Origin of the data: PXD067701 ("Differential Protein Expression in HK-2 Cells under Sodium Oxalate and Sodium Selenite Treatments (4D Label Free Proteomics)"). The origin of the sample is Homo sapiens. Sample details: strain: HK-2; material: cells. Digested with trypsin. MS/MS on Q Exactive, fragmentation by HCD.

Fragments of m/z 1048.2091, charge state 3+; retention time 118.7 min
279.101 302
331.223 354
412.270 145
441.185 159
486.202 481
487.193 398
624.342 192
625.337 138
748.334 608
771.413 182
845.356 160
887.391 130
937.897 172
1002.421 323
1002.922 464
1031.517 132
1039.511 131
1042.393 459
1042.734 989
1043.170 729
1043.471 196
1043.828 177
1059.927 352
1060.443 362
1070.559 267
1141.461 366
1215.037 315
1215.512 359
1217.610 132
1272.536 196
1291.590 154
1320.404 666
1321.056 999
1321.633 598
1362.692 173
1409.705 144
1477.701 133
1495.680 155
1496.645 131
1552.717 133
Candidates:
- VLLDAVC(cam)NHLNLVEGDYFGLEFPDHKK, probability 60%
- another sequence or form, probability 40%
Peak identities:
412.270  y3
624.342  y5
1070.559  y9
1217.610  y10
1552.717  y13
771.413  b7
1362.692  y11-H2O
1477.701  y12-H2O